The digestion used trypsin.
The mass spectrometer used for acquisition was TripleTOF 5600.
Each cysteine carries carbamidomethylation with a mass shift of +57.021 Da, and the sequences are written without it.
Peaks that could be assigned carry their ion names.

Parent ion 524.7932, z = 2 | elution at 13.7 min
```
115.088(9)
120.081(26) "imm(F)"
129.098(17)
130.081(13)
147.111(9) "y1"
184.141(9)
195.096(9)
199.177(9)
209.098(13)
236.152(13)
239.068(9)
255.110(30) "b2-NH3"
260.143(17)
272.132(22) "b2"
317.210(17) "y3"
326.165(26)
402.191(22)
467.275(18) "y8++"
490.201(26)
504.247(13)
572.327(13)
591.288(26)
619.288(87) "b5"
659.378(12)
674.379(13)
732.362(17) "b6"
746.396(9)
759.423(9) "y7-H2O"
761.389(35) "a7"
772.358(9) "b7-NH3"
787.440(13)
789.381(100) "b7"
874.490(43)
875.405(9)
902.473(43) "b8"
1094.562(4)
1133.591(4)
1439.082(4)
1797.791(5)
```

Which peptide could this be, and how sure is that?
DRFAELGIK
Estimated confidence: 99%

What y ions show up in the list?
y1, y3 and y8.